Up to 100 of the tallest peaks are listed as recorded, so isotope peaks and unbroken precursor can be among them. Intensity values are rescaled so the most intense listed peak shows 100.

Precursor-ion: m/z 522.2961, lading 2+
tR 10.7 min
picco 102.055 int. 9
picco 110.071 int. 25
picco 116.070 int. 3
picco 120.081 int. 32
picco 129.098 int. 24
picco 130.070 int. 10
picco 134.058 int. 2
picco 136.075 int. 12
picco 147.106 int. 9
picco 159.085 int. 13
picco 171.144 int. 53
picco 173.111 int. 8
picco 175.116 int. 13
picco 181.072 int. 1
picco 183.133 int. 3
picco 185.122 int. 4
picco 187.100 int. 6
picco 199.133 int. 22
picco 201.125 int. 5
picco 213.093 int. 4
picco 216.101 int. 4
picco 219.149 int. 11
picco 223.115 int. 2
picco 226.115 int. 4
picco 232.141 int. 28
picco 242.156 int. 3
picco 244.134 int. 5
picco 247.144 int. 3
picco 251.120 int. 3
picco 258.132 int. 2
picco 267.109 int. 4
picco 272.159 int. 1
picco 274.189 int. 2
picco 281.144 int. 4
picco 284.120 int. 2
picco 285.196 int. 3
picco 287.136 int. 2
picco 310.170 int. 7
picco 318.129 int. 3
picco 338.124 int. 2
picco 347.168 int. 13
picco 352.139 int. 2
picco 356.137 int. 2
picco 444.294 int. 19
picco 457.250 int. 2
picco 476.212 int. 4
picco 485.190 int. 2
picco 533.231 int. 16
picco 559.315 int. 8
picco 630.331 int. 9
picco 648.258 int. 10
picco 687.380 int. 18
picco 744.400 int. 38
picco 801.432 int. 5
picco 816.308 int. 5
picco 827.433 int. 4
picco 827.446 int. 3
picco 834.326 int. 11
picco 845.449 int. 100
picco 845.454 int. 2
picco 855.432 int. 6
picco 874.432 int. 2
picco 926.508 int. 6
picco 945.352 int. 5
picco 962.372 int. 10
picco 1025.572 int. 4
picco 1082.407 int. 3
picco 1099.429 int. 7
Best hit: VVTGGADGLVR
Confidence: 99%
Modified residues: none
Molecular formula: C44H78N14O15
Monoisotopic mass: 1042.5771 Da
Intensity explained: 31%
Bonds covered: 7 of 10
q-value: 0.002
Residues the ladder does not order: G5-A6, G8-L9
Ion assignments:
  175.116 y1
  274.189 y2
  287.136 internal TGGA
  444.294 y4
  559.315 y5
  687.380 y7
  744.400 y8
  827.433 y9-H2O
  845.449 y9
  926.508 y10-H2O

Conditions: The protein sample was treated with trypsin for digestion.